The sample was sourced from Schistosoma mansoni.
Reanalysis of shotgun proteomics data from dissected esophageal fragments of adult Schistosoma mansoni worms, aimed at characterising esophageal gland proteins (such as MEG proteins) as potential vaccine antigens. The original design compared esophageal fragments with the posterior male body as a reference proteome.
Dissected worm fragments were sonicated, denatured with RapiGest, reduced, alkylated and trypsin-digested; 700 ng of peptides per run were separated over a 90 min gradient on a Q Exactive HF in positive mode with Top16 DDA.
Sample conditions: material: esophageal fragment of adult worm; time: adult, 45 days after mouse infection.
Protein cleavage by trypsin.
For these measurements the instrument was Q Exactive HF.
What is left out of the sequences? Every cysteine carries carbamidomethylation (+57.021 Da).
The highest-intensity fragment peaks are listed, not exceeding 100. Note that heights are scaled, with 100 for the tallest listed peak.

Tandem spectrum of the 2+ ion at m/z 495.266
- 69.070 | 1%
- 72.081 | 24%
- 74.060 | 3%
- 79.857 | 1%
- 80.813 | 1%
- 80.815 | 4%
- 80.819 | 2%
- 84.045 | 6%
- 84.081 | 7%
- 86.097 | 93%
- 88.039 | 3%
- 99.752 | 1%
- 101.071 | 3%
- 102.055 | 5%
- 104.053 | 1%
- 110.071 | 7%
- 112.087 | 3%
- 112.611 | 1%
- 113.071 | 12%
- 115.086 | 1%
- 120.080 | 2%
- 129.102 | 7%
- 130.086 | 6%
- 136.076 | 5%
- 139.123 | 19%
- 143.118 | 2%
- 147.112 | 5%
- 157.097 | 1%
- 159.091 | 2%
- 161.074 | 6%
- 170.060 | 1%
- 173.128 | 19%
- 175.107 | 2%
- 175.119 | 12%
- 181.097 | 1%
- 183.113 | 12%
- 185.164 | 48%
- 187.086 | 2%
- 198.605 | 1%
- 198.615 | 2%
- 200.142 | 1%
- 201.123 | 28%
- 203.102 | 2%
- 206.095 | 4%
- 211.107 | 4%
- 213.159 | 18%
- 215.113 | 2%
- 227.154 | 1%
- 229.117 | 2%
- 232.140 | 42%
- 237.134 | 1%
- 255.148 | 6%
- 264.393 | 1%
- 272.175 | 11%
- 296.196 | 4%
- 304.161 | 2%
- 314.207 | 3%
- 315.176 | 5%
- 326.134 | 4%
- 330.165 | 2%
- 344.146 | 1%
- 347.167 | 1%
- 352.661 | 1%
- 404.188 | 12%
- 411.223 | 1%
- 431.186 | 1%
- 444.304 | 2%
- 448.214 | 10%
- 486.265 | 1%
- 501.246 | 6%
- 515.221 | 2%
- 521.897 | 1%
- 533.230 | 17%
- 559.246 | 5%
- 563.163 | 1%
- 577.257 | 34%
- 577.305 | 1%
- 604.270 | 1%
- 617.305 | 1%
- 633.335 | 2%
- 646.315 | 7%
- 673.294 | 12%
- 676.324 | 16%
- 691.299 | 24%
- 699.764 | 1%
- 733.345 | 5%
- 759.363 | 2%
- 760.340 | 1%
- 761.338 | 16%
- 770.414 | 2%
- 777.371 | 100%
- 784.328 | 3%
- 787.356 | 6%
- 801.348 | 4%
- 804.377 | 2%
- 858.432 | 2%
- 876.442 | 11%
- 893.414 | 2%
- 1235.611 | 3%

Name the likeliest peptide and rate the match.
  IVTVETDGR	secure, 99%

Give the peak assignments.
777.371,y7
86.097,immonium L/I
185.164,a2
232.140,y2
577.257,y5
201.123,VT internal
72.081,immonium V
173.128,VT-CO internal
213.159,b2
676.324,y6
175.119,y1
183.113,VT-H2O internal
876.442,y8
448.214,y4
84.045,immonium E-H2O
102.055,immonium E
559.246,y5-H2O
296.196,b3-H2O
112.087,immonium R-NH3
74.060,immonium T
88.039,immonium D
314.207,b3
858.432,y8-H2O
759.363,y7-H2O
330.165,TVE internal
215.113,y2-NH3
760.340,y7-NH3
347.167,y3
431.186,y4-NH3
486.265,prec-H2O++
Likely also present: EVDIEGDGR, 2+, precursor 495.23. Ions: b2 229.117, b3 344.146, y4 404.188, y5 533.230, y6 646.315, y7 761.338